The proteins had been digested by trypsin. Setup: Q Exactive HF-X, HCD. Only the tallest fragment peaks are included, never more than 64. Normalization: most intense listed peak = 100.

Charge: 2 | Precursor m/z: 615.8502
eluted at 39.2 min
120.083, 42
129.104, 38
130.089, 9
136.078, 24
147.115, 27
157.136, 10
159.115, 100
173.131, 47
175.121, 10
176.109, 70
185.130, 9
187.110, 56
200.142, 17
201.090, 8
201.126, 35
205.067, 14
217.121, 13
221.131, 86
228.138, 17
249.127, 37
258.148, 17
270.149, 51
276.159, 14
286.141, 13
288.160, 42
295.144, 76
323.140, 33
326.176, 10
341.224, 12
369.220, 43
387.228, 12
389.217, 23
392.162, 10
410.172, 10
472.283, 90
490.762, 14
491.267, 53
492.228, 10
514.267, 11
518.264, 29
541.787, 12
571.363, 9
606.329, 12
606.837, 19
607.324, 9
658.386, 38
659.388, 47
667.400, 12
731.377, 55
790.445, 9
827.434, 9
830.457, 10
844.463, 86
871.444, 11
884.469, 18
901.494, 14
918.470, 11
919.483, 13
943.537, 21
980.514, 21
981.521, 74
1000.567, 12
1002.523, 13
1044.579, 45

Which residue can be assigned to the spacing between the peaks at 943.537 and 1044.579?
The step is 101.042; threonine (T) has residue mass 101.048 and matches it.

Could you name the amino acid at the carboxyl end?
Lysine, K.

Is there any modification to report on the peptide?
No.

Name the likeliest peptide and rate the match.
SVTVLNVENQK
Probability correct: 0.90
Alternatives: nothing close

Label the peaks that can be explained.
ion	m/z
y1-H2O+	129.104
y1-NH3+	130.089
y1+	147.115
a2+	159.115
b2+	187.110
y2-NH3+	258.148
b3-H2O+	270.149
b3+	288.160
b4-H2O+	369.220
b4+	387.228
y3+	389.217
y4+	518.264
parent-H2O++	606.837
parent-NH3++	607.324
y6+	731.377
y7-NH3+	827.434
y7+	844.463
y8+	943.537
y9+	1044.579
Likely also present: QTVAYANLPPR [z=2] - y1+ 175.121, y6+ 667.400, y7+ 830.457, y8+ 901.494, y9+ 1000.567